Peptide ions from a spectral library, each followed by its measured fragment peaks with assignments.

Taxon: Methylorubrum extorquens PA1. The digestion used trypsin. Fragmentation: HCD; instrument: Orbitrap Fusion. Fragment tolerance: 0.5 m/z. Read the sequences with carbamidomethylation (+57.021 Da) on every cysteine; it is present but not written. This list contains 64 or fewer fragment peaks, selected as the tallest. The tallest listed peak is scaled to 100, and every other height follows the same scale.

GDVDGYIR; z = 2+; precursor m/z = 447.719
115.2=16
120.1=6
127.0=25
129.1=33
130.0=8
136.1=12 <imm. Y>
143.0=10
145.0=10 <a2>
147.1=7
148.9=7
157.1=5 <y1-H2O>
158.1=6 <y1-NH3>
159.1=6
169.1=9
171.1=6
173.0=20 <b2>
175.1=21 <y1>
183.2=5
186.2=5
187.1=23
188.2=6
203.2=22
204.0=6
215.0=12
226.2=10
254.2=6 <b3-H2O>
262.1=6
263.1=5
268.1=7
272.2=11 <b3>
276.1=6
279.2=5
286.2=5
288.2=15 <y2>
303.9=5
310.9=5
325.4=6
327.3=5
343.1=11
347.4=6
360.5=8
361.2=7
383.3=5
404.0=5
428.7=5
430.3=5
438.9=10 <precursor-H2O^2>
450.3=11
451.3=10
492.2=5
496.9=4
508.4=100 <y4>
509.4=27 <y4 isotope>
543.4=6
605.5=8
623.5=92 <y5>
624.5=30 <y5 isotope>
645.7=5
655.5=4
663.5=11
664.5=6
722.6=13 <y6>
723.6=7 <y6 isotope>
855.6=10
Chance of being right: 0.99

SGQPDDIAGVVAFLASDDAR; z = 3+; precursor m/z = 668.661
120.2=69 <imm. F>
145.1=9 <b2>
162.1=7
171.1=9
174.7=8
185.1=8
219.1=10
221.1=10
228.2=9 <y2-H2O>
246.1=26 <y2>
247.2=7
261.1=7
270.1=7
273.2=14 <b3>
328.1=11
342.1=7
355.1=8
357.1=14
359.0=8
360.1=8
361.1=12 <y3>
371.4=8
411.9=18
412.9=8
431.1=11
438.1=6
471.1=21 <b10^2>
476.2=17 <y4>
492.9=7
509.6=7
520.3=25 <b11^2>
543.8=6
548.4=11
556.3=17
563.3=61 <y5>
564.1=7 <y5 isotope>
600.7=6
604.7=6
616.5=7
630.1=8
634.4=100 <y6>
635.3=10 <y6 isotope>
636.4=7
651.7=12
660.3=12
663.0=11 <precursor-H2O^3>
671.5=7
686.6=6
718.0=9
740.9=8
747.5=36 <y7>
748.5=10 <y7 isotope>
814.5=8
838.7=7
841.5=7 <b9>
894.6=25 <y8>
895.7=9 <y8 isotope>
922.7=7
940.7=24 <b10>
942.7=12
965.7=15 <y9>
1006.7=10
1110.7=7 <b12>
1111.8=7
Chance of being right: 0.99

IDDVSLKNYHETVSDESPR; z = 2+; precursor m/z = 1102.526
127.1=9
232.2=12
244.1=15
252.3=12
270.2=15
275.3=10
287.2=70
329.3=14
358.4=11
443.2=9 <b4>
446.3=9
470.2=11
488.3=40 <y4>
553.2=12
556.4=14
583.7=18
586.9=12
587.9=17
598.3=35
599.3=13
600.6=10
631.0=24
657.3=17
690.4=14 <y6>
712.4=9
757.3=28
771.6=11 <b7>
781.1=10
813.2=9
822.8=11
853.5=10
882.2=15
885.5=16 <b8>
890.5=12 <y8>
905.9=16
911.6=43
912.6=22
913.6=11
931.5=36
936.8=15
940.9=9
989.1=51
1007.4=15
1039.3=9
1051.9=16
1058.7=11
1059.8=11
1067.8=10
1077.7=10
1085.6=31
1088.2=10
1094.4=100 <precursor-NH3^2>
1095.1=21
1156.7=26 <y10>
1185.8=12 <b10>
1195.8=16
1198.4=15
1199.1=17
1229.1=9
1251.7=12
1261.7=11
1433.8=26 <y12>
1434.9=20 <y12 isotope>
1717.7=13
Chance of being right: 0.99

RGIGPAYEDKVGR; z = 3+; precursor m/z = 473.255
129.1=32 <a1>
136.0=87 <imm. Y>
137.0=6
147.1=7
157.2=13 <y1-H2O>
173.2=6
175.1=23 <y1>
221.6=9
226.1=8
227.2=6
230.2=26 <y4^2>
232.1=19 <y2>
241.2=10 <b5^2>
265.1=6
272.2=57
287.6=27
288.3=7
331.2=44 <y3>
337.2=6
343.1=18
343.7=11
358.3=8 <b7^2>
384.3=50 <b4>
385.3=9 <b4 isotope>
411.2=6
415.8=10
433.9=21 <y7^2>
459.3=27 <y4>
460.4=11 <y4 isotope>
461.6=7
467.6=33 <precursor-H2O^3>
481.4=6 <b5>
494.8=6
524.5=25
525.5=7
545.5=8
546.6=7
552.4=100 <b6>
553.4=22 <b6 isotope>
574.5=48 <y5>
575.6=18 <y5 isotope>
585.2=7
601.0=6
609.6=7
629.1=7
630.7=8
631.8=8 <y12^2>
638.0=21
638.8=11
651.2=8
659.7=18
675.8=6
685.8=15
687.6=11
703.6=32 <y6>
704.5=8 <y6 isotope>
715.7=33 <b7>
716.5=9 <b7 isotope>
844.6=9 <b8>
845.6=6 <b8 isotope>
866.6=19 <y7>
867.6=7 <y7 isotope>
937.6=5 <y8>
959.6=6 <b9>
Chance of being right: 0.99